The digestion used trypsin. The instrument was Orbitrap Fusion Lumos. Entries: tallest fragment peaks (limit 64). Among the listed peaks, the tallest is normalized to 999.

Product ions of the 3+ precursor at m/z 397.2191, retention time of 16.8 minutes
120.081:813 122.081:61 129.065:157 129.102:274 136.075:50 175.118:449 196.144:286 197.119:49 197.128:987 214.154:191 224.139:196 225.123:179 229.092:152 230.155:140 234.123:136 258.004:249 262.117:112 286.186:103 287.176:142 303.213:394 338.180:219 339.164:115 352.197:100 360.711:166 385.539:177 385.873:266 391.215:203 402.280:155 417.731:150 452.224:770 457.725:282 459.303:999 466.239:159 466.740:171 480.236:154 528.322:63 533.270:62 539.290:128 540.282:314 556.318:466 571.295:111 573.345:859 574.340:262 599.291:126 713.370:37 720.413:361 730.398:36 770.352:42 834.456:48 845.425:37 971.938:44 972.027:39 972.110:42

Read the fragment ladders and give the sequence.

With a charge of 3+, the precursor at m/z 397.2191 amounts to 1188.635 Da as a neutral molecule.

y ladder as read from the C-terminus, with water plus a proton (19.018) as the base:
y1 175.118: +156.100 = R
y2 303.213: +128.095 = K
y3 402.280: +99.067 = V
y4 459.303: +57.023 = G
y5 573.345: +114.042 = N
y6 720.413: +147.068 = F
y7 834.456: +114.043 = N
Difference between MH+ and the last y ion: 355.19 = unidentified residues

From these steps alone: [355.19 Da]NFNGVKR.

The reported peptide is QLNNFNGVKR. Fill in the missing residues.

355.19 Da is QLN, whose residues add up to 355.186.
Peptide mass: 1188.636 Da (calculated).

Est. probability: 99%
Interpreted peaks: [(120.081, "F immonium"), (175.118, "y1+"), (214.154, "a2+"), (224.139, "b2-H2O+"), (225.123, "b2-NH3+"), (229.092, "int NN"), (230.155, "y4++"), (234.123, "int NF-CO"), (262.117, "int NF"), (286.186, "y2-NH3+"), (287.176, "y5++"), (303.213, "y2+"), (338.180, "b3-H2O+"), (339.164, "b3-NH3+"), (352.197, "y6-NH3++"), (360.711, "y6++"), (391.215, "prec-H2O+++"), (402.280, "y3+"), (417.731, "y7++"), (452.224, "b4-H2O+"), (459.303, "y4+"), (466.239, "y8-NH3++"), (466.740, "y8-NH3++ isotope"), (556.318, "y5-NH3+"), (573.345, "y5+"), (599.291, "b5-H2O+"), (720.413, "y6+"), (770.352, "b7-H2O+"), (834.456, "y7+")]